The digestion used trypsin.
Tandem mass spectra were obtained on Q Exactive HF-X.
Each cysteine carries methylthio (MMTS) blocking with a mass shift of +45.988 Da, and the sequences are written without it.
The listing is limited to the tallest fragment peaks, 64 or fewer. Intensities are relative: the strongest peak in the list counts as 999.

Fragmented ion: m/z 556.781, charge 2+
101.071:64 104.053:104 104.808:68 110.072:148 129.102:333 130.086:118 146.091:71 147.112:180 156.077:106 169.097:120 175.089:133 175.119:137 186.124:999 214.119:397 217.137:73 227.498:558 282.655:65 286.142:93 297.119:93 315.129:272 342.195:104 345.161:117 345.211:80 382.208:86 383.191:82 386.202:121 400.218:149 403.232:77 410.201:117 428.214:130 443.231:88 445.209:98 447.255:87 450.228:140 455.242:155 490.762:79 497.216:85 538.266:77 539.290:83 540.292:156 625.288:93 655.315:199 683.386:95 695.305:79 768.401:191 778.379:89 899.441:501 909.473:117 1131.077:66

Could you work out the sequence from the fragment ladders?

At charge 2+, a precursor m/z of 556.781 gives a neutral mass of 1111.547 Da.

y series, read from the C-terminus, beginning at water plus a proton (19.018):
y1 147.112: +128.094 = K
y3 403.232: +256.120 = possibly Q + Q
y4 540.292: +137.060 = H
y5 655.315: +115.023 = D
y6 768.401: +113.086 = L/I
y7 899.441: +131.040 = M
The last y ion falls 213.11 short of MH+, which corresponds to possibly G + R, or N + V (order not shown)

In the b series, reading runs from the N-terminus and begins at a proton (1.007):
b2 214.119: +213.112 = possibly G + R, or N + V (order not shown)
b3 345.161: +131.042 = M

These steps get as far as [gap 213.112]MLDH[gap 256.120]K, leaving the gaps open. Each L may be isoleucine.

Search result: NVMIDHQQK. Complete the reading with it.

213.112 = NV (calculated 213.111)
256.120 = QQ (calculated 256.117)
Peptide mass: 1111.544 Da (calculated).

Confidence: high, 99%
Ions assigned:
- 186.124: a(2)
- 899.441: y(7)
- 214.119: b(2)
- 129.102: y(1)-H2O
- 655.315: y(5)
- 768.401: y(6)
- 147.112: y(1)
- 540.292: y(4)
- 110.072: immonium H
- 450.228: y(7)(2+)
- 386.202: y(3)-NH3
- 130.086: y(1)-NH3
- 345.161: b(3)
- 104.053: immonium M
- 497.216: internal MIDH
- 490.762: y(8)-H2O(2+)
- 403.232: y(3)
- 101.071: immonium Q